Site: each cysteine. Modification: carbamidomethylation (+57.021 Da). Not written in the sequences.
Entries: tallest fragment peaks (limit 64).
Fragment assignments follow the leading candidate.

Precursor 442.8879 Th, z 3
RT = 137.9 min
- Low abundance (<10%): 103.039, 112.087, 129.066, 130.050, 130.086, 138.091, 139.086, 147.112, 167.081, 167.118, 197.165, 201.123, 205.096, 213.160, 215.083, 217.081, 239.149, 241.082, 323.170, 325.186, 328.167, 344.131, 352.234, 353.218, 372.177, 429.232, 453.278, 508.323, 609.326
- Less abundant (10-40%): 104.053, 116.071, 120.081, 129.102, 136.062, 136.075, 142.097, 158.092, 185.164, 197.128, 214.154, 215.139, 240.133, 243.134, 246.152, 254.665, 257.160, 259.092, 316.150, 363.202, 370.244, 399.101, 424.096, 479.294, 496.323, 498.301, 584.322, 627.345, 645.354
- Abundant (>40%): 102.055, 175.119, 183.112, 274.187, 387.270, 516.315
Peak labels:
* 102.055 = imm. E
* 104.053 = imm. M
* 112.087 = imm. R-NH3
* 120.081 = b(2)-H2O++
* 158.092 = y(1)-NH3
* 175.119 = y(1)
* 185.164 = int. LV-CO
* 213.160 = int. LV
* 215.139 = int. EL-CO
* 239.149 = b(2)-H2O
* 240.133 = b(2)-NH3
* 241.082 = int. EE-H2O
* 243.134 = int. EL
* 257.160 = b(2)
* 259.092 = int. EE
* 274.187 = y(2)
* 352.234 = b(3)-H2O
* 353.218 = b(3)-NH3
* 370.244 = b(3)
* 372.177 = int. EEL
* 387.270 = y(3)
* 453.278 = b(4)-H3PO4
* 498.301 = y(4)-H2O
* 516.315 = y(4)
* 584.322 = b(5)-H3PO4
* 627.345 = y(5)-H2O
* 645.354 = y(5)
Sequences that fit: {"KQIT[Phospho]MEELVR": "99%"}
Chemical formula: C53H96N15O20PS; Monoisotopic mass: 1325.6414 Da; Precursor mass error: +0.3 ppm; Matched intensity: 57%; Cleavages seen: 7 of 9; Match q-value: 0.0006; Stretches of unproven order: K1-Q2, T4-M5

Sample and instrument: The sample originates from Homo sapiens. Recorded for this sample: health: multiple myeloma; strain: MM.1S; extract: phosphopeptide enrichment (Fe3+-IMAC). The digesting enzyme was trypsin. The fragmentation method was HCD, and the measurements were made on Q Exactive Plus.